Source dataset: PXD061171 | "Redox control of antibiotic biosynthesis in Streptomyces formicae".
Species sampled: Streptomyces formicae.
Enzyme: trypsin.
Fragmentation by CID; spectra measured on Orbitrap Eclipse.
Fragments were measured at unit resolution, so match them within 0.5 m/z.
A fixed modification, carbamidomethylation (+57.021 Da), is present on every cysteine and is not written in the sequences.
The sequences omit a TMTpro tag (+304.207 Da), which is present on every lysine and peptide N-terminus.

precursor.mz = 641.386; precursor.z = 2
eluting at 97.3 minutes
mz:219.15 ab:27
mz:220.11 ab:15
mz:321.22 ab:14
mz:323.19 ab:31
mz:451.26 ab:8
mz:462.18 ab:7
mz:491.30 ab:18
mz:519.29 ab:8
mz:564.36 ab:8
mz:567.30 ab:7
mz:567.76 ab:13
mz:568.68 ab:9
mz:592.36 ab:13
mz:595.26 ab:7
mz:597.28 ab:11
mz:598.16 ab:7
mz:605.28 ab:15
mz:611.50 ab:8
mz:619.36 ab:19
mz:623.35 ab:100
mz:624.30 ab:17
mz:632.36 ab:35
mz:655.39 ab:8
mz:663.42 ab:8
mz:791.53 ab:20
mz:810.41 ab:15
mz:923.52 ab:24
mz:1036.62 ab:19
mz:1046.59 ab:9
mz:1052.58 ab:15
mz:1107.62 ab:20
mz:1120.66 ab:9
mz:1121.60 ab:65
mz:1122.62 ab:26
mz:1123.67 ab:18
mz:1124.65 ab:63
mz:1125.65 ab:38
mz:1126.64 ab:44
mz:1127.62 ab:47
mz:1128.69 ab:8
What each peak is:
* 619.36 = y5
* 791.53 = y7
* 491.30 = b1
* 592.36 = b2
* 663.42 = b3
* 810.41 = b4
* 923.52 = b5
* 1036.62 = b6
* 1107.62 = b7
* 564.36 = a2
* 632.36 = prec-H2O++
Best match: WTAFLLAR
Confidence in the match: 0.99
Mods: only the fixed ones; Chemical formula: C56[13C]7H97N13[15N]2O13; Calculated monoisotopic mass: 1280.7566 Da; Matched intensity: 23%; Order taken from the database: none